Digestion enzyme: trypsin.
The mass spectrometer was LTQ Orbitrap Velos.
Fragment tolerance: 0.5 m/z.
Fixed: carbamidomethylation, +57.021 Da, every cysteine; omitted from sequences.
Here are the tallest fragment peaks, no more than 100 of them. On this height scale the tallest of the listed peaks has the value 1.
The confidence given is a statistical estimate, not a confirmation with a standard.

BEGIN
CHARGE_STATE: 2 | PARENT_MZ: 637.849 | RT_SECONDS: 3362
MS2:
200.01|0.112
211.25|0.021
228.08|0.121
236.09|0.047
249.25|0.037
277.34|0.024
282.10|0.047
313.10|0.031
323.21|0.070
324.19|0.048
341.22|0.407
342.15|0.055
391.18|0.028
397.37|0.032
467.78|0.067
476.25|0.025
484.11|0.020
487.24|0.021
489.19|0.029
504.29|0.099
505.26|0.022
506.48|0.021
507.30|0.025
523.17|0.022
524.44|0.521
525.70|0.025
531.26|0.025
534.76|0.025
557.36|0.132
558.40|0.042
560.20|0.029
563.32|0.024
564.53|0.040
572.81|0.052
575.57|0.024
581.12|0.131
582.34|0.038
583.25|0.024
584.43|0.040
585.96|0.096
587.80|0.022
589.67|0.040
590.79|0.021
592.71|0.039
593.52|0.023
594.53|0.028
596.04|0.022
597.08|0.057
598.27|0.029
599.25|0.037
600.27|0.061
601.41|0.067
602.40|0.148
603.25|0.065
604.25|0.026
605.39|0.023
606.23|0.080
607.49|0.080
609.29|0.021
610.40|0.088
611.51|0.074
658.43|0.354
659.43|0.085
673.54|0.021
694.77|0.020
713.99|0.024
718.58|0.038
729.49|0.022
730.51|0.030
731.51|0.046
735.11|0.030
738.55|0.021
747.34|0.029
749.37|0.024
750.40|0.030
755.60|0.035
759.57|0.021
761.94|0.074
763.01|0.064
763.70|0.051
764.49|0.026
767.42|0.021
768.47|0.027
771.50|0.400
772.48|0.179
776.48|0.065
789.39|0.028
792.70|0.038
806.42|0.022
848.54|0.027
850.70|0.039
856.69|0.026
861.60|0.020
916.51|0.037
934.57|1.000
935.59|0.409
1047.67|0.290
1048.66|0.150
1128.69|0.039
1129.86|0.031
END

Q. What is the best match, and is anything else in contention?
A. NLIYITCHLK
Match confidence: confident, 99%
Other candidates: n/a

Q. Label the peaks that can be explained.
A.
- 397.37: y3
- 557.36: y4
- 658.43: y5
- 771.50: y6
- 934.57: y7
- 1047.67: y8
- 524.44: y8²⁺
- 581.12: y9²⁺
- 228.08: b2
- 341.22: b3
- 504.29: b4
- 1128.69: b9
- 916.51: y7-H2O
- 211.25: b2-NH3
- 323.21: b3-H2O
- 487.24: b4-NH3
- 505.26: b4 iso1
- 558.40: y4 iso1
- 659.43: y5 iso1
- 772.48: y6 iso1
- 935.59: y7 iso1
- 1048.66: y8 iso1
- 1129.86: b9 iso1

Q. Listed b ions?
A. b2, b3, b4 and b9.

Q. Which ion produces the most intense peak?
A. m/z 934.57: y7, the last 7 residues (YITCHLK), charge 1+.